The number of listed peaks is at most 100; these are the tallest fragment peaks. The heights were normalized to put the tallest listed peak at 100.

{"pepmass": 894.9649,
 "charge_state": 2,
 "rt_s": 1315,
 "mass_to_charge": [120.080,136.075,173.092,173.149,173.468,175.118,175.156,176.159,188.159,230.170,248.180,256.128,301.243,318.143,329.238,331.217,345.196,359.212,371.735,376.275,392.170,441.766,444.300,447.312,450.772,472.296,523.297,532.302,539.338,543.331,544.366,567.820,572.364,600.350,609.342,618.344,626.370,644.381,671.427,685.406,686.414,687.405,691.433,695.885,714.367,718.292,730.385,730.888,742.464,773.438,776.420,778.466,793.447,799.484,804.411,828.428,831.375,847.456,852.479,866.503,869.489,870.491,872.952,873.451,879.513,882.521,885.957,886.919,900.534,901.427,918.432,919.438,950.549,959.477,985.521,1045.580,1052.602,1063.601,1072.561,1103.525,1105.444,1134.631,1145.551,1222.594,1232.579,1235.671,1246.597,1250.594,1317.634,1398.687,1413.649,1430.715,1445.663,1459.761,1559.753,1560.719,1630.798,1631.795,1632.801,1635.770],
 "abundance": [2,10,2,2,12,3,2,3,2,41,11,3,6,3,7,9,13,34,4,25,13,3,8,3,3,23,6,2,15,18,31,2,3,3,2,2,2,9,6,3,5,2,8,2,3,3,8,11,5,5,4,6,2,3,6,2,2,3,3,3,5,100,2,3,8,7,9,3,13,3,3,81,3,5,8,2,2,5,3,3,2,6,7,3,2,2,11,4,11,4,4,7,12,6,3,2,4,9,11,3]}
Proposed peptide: [TMT6plex]-EIATC[Carbamidomethyl]DPSFYK[TMT6plex]
Confidence in the match: very strong, 99%
Other possibilities: none in contention
Molecular formula: C75[13C]8H127N15[15N]2O24S; Monoisotopic mass: 1787.9170 Da; Intensity explained: 57%; Bond coverage: 10 of 10; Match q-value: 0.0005; Source protein: leucine--tRNA ligase (CTHT_0067600, G0SGU5); Protein positions: 164-174; Species: Chaetomium thermophilum
Fragment matches: 376.28 [y1], 539.34 [y2], 773.44 [y4], 870.49 [y5], 985.52 [y6], 1145.55 [y7], 1246.60 [y8], 1317.63 [y9], 1430.72 [y10], 359.21 [b1], 472.30 [b2], 543.33 [b3], 644.38 [b4], 804.41 [b5], 919.44 [b6], 1103.53 [b8], 1250.59 [b9], 1413.65 [b10], 852.48 [y5-H2O], 626.37 [b4-H2O], 901.43 [b6-H2O], 1232.58 [b9-H2O], 331.22 [a1], 444.30 [a2], 776.42 [a5], 1222.59 [a9], 885.96 [precursor-H2O++], 173.09 [int AT], 120.08 [immonium F], 136.08 [immonium Y], 230.17 [cleaved tag]

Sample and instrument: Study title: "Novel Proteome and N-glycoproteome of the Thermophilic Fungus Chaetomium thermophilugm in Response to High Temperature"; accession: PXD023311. This one is from Thermochaetoides thermophila. Proteins were subjected to digestion with trypsin. Fragmentation: HCD; instrument: Q Exactive Plus.